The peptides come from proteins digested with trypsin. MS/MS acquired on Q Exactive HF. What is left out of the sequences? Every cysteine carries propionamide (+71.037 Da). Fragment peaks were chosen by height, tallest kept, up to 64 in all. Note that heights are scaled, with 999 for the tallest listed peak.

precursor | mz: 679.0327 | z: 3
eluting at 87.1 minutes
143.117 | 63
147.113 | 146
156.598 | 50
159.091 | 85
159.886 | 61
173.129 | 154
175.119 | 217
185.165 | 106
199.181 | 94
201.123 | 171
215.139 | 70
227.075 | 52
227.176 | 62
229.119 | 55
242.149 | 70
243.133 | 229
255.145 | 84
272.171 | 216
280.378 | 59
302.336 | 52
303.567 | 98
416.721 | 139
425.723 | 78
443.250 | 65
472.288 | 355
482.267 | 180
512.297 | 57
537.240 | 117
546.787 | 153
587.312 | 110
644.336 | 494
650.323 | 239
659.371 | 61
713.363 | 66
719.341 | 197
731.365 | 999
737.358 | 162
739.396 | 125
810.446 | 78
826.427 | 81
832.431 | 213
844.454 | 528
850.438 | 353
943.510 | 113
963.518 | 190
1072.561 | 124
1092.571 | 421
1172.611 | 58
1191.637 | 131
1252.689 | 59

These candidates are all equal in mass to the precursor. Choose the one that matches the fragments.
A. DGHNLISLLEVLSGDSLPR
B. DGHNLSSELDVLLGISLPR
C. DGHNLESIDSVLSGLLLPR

DGHNLISLLEVLSGDSLPR, listed as A.

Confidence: near certain, 99%
Ion assignments: y1 = 175.119, y2 = 272.171, y4 = 472.288, y5 = 587.312, y6 = 644.336, y7 = 731.365, y8 = 844.454, y9 = 943.510, y10 = 1072.561, b5 = 537.240, b6 = 650.323, b7 = 737.358, b8 = 850.438, b8++ = 425.723, b9 = 963.518, b9++ = 482.267, b10 = 1092.571, b10++ = 546.787, b11 = 1191.637, y2-NH3 = 255.145, y7-H2O = 713.363, y8-H2O = 826.427, b7-H2O = 719.341, b8-H2O = 832.431, b8-H2O++ = 416.721, internal-IS-CO = 173.129, internal-LI-CO = 199.181, internal-IS = 201.123, internal-LE-CO = 215.139, internal-LI = 227.176, internal-EV = 229.119, internal-LE = 243.133, internal-SLLE = 443.250